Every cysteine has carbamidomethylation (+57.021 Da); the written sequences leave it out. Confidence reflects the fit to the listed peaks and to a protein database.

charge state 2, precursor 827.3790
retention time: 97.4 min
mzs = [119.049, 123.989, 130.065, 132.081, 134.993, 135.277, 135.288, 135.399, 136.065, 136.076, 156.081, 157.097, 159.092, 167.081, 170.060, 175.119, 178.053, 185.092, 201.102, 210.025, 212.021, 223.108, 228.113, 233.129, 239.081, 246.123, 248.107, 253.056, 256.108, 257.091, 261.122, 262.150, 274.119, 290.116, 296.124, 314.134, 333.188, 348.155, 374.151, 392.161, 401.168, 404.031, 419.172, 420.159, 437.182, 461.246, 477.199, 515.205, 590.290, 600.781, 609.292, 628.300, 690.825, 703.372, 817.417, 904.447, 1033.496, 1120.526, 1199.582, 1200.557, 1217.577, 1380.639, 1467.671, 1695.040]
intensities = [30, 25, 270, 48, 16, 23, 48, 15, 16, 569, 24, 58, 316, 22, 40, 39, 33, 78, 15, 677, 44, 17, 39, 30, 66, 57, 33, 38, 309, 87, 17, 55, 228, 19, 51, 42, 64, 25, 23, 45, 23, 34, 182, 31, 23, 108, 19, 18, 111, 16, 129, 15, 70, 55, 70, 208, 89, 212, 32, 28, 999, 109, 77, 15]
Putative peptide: WSYPSESNLEQASR
How sure: firm
Other candidates: none found
Mass error: +0.2 ppm
Bond coverage: 13 of 13
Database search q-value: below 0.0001
From protein: Uncharacterized protein (LtaPh_1912651, A0A640KEC3)
Neutral mass: 1652.743 Da
Order taken from the database: none
Assigned peaks: 136.076 (Imm-Y) | 157.097 (int PS-CO) | 159.092 (Imm-W) | 167.081 (int PS-H2O) | 175.119 (y1+) | 185.092 (int PS) | 233.129 (int YP-CO) | 246.123 (a2+) | 256.108 (b2-H2O+) | 261.122 (int YP) | 262.150 (y2+) | 274.119 (b2+) | 296.124 (int PSE-H2O) | 314.134 (int PSE) | 333.188 (y3+) | 348.155 (int SYP) | 401.168 (int PSES) | 419.172 (b3-H2O+) | 437.182 (b3+) | 461.246 (y4+) | 477.199 (int YPSE) | 590.290 (y5+) | 600.781 (y11-NH3++) | 609.292 (y11++) | 690.825 (y12++) | 703.372 (y6+) | 817.417 (y7+) | 904.447 (y8+) | 1033.496 (y9+) | 1120.526 (y10+) | 1200.557 (y11-NH3+) | 1217.577 (y11+) | 1380.639 (y12+) | 1467.671 (y13+)

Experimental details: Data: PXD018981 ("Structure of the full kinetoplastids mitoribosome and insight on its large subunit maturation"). The study's record names Leishmania tarentolae and Trypanosoma cruzi cruzi. Digested with trypsin. How were the spectra acquired? On Q Exactive, using HCD.